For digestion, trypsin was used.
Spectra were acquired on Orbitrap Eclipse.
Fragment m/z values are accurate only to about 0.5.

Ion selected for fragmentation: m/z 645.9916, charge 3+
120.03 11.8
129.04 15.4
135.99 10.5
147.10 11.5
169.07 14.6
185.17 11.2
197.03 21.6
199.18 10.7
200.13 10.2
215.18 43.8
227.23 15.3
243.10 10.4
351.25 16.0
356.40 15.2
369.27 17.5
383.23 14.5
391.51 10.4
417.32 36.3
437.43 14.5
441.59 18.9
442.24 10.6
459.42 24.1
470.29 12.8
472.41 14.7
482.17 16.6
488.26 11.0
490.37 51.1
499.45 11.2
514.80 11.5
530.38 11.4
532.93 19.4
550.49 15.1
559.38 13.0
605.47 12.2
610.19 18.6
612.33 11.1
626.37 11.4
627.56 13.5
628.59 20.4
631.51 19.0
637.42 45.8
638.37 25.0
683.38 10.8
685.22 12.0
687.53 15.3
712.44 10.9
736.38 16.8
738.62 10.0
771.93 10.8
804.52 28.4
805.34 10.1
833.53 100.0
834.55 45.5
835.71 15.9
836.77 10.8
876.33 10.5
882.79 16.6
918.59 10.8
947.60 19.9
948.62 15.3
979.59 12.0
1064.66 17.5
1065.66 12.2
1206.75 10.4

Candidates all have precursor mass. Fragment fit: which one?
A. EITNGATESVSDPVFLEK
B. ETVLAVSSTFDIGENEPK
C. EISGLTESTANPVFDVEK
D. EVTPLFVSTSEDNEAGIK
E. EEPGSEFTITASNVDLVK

C fits best.

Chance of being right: 0.99
Peaks accounted for: 147.10: y1, 490.37: y4, 637.42: y5, 736.38: y6, 833.53: y7, 417.32: y7++, 947.60: y8, 1206.75: y11, 918.59: b9, 369.27: b4-H2O, 712.44: b7-H2O, 215.18: a2, 472.41: a5 or y4-H2O, 120.03: imm(F), 638.37: y5 iso1, 834.55: y7 iso1, 948.62: y8 iso1